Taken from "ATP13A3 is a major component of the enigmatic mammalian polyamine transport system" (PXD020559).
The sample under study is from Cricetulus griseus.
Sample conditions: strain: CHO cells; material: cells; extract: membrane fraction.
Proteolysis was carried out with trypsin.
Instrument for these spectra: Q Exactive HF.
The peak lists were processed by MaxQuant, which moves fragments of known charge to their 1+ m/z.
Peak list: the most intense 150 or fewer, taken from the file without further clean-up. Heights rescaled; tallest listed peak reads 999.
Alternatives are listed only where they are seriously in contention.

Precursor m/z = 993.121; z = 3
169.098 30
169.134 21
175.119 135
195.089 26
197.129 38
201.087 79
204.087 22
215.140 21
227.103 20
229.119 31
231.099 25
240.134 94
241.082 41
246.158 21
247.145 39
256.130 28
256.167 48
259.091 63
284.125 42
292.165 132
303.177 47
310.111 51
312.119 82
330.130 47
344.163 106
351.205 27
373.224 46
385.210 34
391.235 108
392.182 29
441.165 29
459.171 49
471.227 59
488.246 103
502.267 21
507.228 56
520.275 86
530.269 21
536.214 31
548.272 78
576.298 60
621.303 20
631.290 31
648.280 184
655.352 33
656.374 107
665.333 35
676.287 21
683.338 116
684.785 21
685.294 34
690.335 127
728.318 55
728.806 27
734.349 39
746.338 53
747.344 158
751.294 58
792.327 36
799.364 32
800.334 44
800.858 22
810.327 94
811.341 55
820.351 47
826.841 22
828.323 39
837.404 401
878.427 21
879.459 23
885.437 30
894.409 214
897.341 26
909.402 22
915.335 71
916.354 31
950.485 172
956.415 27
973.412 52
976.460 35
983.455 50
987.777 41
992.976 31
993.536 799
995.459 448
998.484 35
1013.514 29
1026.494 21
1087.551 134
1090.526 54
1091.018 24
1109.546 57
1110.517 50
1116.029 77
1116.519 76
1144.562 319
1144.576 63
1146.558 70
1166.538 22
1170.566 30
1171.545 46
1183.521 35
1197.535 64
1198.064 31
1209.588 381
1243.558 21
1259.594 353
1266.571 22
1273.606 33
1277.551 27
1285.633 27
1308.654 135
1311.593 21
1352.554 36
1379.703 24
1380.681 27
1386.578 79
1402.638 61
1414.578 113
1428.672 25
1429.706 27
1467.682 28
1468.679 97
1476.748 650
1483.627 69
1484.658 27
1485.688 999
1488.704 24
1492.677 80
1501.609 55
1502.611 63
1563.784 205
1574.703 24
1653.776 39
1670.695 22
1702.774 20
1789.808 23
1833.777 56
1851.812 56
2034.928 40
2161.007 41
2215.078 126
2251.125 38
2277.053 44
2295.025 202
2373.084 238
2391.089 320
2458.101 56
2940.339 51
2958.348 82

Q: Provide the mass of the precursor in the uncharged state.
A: 2976.341 Da = 3 × (m/z − 1.00728).

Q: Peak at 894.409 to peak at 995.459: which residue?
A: Gap 101.050: threonine (T), residue mass 101.048.

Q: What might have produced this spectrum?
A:
1. EEAEKPDFC[+57.0215]NGHSPAVTITFVC[+57.0215]PSER | 0.99

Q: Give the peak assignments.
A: y1 at 175.119 | a2 at 231.099 | b2-H2O at 241.082 | int. SPA at 256.130 | b2 at 259.091 | b3-H2O at 312.119 | b3 at 330.130 | b4-H2O at 441.165 | b4 at 459.171 | y4-NH3 at 471.227 | y4 at 488.246 | y5 at 648.280 | y6 at 747.344 | b13++ at 751.294 | b15-NH3++ at 826.841 | y7 at 894.409 | y8 at 995.459 | y9-H2O at 1090.526 | y10 at 1209.588 | y11 at 1308.654 | y12 at 1379.703 | a12 at 1386.578 | b12 at 1414.578 | y13 at 1476.748 | b13 at 1501.609 | b13 isotope at 1502.611 | y14 at 1563.784 | b17-H2O at 1851.812 | y19-H2O at 2161.007 | y21-H2O at 2373.084 | y21 at 2391.089